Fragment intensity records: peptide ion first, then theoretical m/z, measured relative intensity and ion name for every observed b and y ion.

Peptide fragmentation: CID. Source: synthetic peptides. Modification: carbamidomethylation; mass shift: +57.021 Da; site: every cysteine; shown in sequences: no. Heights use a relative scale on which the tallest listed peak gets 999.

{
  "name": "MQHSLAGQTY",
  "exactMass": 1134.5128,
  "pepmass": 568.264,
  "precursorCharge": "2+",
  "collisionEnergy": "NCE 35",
  "peak_list": [[182.081, 147, "y1"], [260.106, 44, "b2"], [283.129, 587, "y2"], [299.144, 1, "b5(2+)"], [334.663, 4, "b6(2+)"], [363.174, 6, "b7(2+)"], [397.165, 80, "b3"], [411.187, 35, "y3"], [427.203, 60, "b8(2+)"], [477.727, 999, "b9(2+)"], [484.197, 44, "b4"], [502.743, 12, "y9(2+)"], [539.246, 158, "y5"], [597.281, 176, "b5"], [652.330, 34, "y6"], [668.318, 533, "b6"], [725.340, 108, "b7"], [739.362, 39, "y7"], [853.398, 848, "b8"], [876.421, 39, "y8"], [954.446, 180, "b9"], [1004.480, 10, "y9"]]
}

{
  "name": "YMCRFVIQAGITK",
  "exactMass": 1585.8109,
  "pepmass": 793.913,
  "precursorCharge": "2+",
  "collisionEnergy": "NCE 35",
  "peak_list": [[248.160, 261, "y2"], [295.111, 12, "b2"], [361.245, 259, "y3"], [415.261, 9, "y8(2+)"], [418.266, 274, "y4"], [429.193, 11, "b6(2+)"], [455.142, 60, "b3"], [489.303, 556, "y5"], [549.765, 99, "b8(2+)"], [585.283, 115, "b9(2+)"], [611.243, 147, "b4"], [613.794, 233, "b10(2+)"], [617.362, 340, "y6"], [646.861, 201, "y11(2+)"], [670.336, 87, "b11(2+)"], [712.381, 169, "y12(2+)"], [720.860, 217, "b12(2+)"], [730.446, 556, "y7"], [758.311, 284, "b5"], [829.514, 254, "y8"], [857.380, 476, "b6"], [970.464, 960, "b7"], [976.583, 142, "y9"], [1098.522, 679, "b8"], [1132.684, 57, "y10"], [1169.559, 500, "b9"], [1226.581, 549, "b10"], [1292.714, 35, "y11"], [1339.665, 999, "b11"], [1423.755, 30, "y12"], [1440.713, 308, "b12"]]
}

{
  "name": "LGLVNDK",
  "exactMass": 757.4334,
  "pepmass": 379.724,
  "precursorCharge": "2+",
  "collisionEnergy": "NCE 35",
  "peak_list": [[147.113, 40, "y1"], [171.113, 287, "b2"], [238.129, 1, "y4(2+)"], [262.140, 43, "y2"], [284.197, 249, "b3"], [294.671, 217, "y5(2+)"], [323.182, 18, "y6(2+)"], [376.183, 4, "y3"], [383.265, 6, "b4"], [475.251, 752, "y4"], [497.308, 9, "b5"], [588.335, 935, "y5"], [612.335, 31, "b6"], [645.357, 999, "y6"]]
}

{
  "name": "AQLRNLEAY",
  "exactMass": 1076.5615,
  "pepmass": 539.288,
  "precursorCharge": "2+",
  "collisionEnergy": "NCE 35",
  "peak_list": [[182.081, 399, "y1"], [200.103, 77, "b2"], [235.148, 6, "b4(2+)"], [253.118, 396, "y2"], [292.169, 1, "b5(2+)"], [313.187, 28, "b3"], [348.711, 14, "b6(2+)"], [382.161, 51, "y3"], [383.198, 21, "y6(2+)"], [413.233, 168, "b7(2+)"], [439.740, 87, "y7(2+)"], [448.751, 999, "b8(2+)"], [469.288, 51, "b4"], [495.245, 34, "y4"], [503.769, 6, "y8(2+)"], [583.331, 20, "b5"], [609.288, 18, "y5"], [696.415, 186, "b6"], [765.389, 70, "y6"], [825.458, 789, "b7"], [878.473, 131, "y7"], [896.495, 665, "b8"]]
}

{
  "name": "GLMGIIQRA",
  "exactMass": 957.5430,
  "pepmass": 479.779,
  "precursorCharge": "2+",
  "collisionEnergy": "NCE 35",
  "peak_list": [[171.113, 7, "b2"], [244.153, 9, "y4(2+)"], [246.156, 73, "y2"], [302.153, 36, "b3"], [329.206, 19, "y6(2+)"], [359.175, 58, "b4"], [374.215, 102, "y3"], [394.726, 170, "y7(2+)"], [435.255, 999, "b8(2+)"], [451.268, 258, "y8(2+)"], [472.259, 192, "b5"], [487.299, 286, "y4"], [585.343, 88, "b6"], [600.383, 39, "y5"], [657.404, 132, "y6"], [713.401, 47, "b7"], [788.445, 25, "y7"], [869.503, 28, "b8"], [901.529, 2, "y8"]]
}

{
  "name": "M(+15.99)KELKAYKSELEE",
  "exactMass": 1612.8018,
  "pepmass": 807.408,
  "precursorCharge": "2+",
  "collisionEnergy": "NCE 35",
  "peak_list": [[276.138, 48, "b2"], [277.103, 16, "y2"], [359.202, 2, "b6(2+)"], [390.187, 32, "y3"], [405.180, 89, "b3"], [449.214, 2, "y7(2+)"], [504.781, 21, "b8(2+)"], [518.264, 114, "b4"], [519.230, 31, "y4"], [548.297, 12, "b9(2+)"], [548.780, 12, "y9(2+)"], [605.322, 19, "y10(2+)"], [606.262, 38, "y5"], [612.818, 63, "b10(2+)"], [646.359, 97, "b5"], [669.360, 366, "b11(2+)"], [669.843, 366, "y11(2+)"], [717.396, 83, "b6"], [733.882, 999, "b12(2+)"], [733.891, 999, "y12(2+)"], [734.357, 999, "y6"], [880.460, 156, "b7"], [897.420, 178, "y7"], [968.457, 298, "y8"], [1008.555, 142, "b8"], [1095.587, 18, "b9"], [1096.552, 172, "y9"], [1209.636, 178, "y10"], [1224.629, 74, "b10"], [1337.713, 40, "b11"], [1338.679, 126, "y11"], [1466.756, 7, "b12"], [1466.774, 7, "y12"]]
}

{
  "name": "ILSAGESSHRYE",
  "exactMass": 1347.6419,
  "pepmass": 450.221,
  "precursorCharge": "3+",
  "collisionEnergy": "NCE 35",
  "peak_list": [[148.060, 1, "y1"], [227.175, 106, "b2"], [234.116, 1, "y3(2+)"], [302.646, 4, "y4(2+)"], [311.124, 3, "y2"], [314.207, 6, "b3"], [346.162, 2, "y5(2+)"], [385.245, 7, "b4"], [389.678, 15, "y6(2+)"], [441.719, 18, "b9(2+)"], [442.266, 4, "b5"], [454.199, 1, "y7(2+)"], [467.225, 4, "y3"], [482.710, 78, "y8(2+)"], [518.228, 39, "y9(2+)"], [561.744, 999, "y10(2+)"], [571.309, 2, "b6"], [601.302, 5, "b11(2+)"], [604.284, 3, "y4"], [618.286, 108, "y11(2+)"], [658.341, 2, "b7"], [691.316, 2, "y5"], [745.373, 1, "b8"], [778.348, 2, "y6"], [907.390, 1, "y7"], [964.412, 1, "y8"], [1035.449, 1, "y9"]]
}

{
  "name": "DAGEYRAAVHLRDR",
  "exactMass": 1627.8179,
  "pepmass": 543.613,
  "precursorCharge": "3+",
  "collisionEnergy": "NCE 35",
  "peak_list": [[175.119, 193, "y1"], [187.071, 36, "b2"], [223.627, 1, "y3(2+)"], [244.093, 19, "b3"], [280.169, 13, "y4(2+)"], [290.146, 24, "y2"], [348.699, 46, "y5(2+)"], [373.135, 15, "b4"], [382.172, 4, "b7(2+)"], [398.233, 19, "y6(2+)"], [417.691, 7, "b8(2+)"], [446.247, 16, "y3"], [467.225, 6, "b9(2+)"], [469.270, 79, "y8(2+)"], [536.199, 8, "b5"], [547.320, 1, "y9(2+)"], [559.331, 19, "y4"], [592.296, 26, "b11(2+)"], [628.852, 14, "y10(2+)"], [670.347, 251, "b12(2+)"], [692.300, 97, "b6"], [693.373, 15, "y11(2+)"], [696.390, 22, "y5"], [721.884, 20, "y12(2+)"], [727.860, 999, "b13(2+)"], [757.403, 2, "y13(2+)"], [763.337, 31, "b7"], [795.458, 2, "y6"], [834.374, 35, "b8"], [866.495, 1, "y7"], [933.442, 93, "b9"], [937.533, 1, "y8"], [1070.501, 8, "b10"], [1183.585, 5, "b11"], [1385.740, 1, "y11"]]
}

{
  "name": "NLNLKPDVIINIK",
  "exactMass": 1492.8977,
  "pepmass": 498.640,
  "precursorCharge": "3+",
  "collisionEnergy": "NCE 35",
  "peak_list": [[147.113, 5, "y1"], [228.134, 77, "b2"], [244.166, 7, "y4(2+)"], [260.197, 6, "y2"], [292.182, 2, "b5(2+)"], [300.708, 20, "y5(2+)"], [342.177, 16, "b3"], [350.242, 6, "y6(2+)"], [374.240, 12, "y3"], [398.222, 26, "b7(2+)"], [447.756, 13, "b8(2+)"], [455.261, 38, "b4"], [456.282, 45, "y8(2+)"], [487.324, 137, "y4"], [504.298, 3, "b9(2+)"], [520.329, 45, "y9(2+)"], [560.840, 8, "b10(2+)"], [576.871, 88, "y10(2+)"], [583.356, 11, "b5"], [600.408, 40, "y5"], [617.861, 12, "b11(2+)"], [633.893, 999, "y11(2+)"], [674.403, 6, "b12(2+)"], [680.409, 2, "b6"], [690.435, 44, "y12(2+)"], [699.476, 10, "y6"], [795.436, 8, "b7"], [814.503, 3, "y7"], [894.504, 20, "b8"], [911.556, 19, "y8"], [1007.588, 5, "b9"], [1039.651, 1, "y9"], [1120.672, 1, "b10"]]
}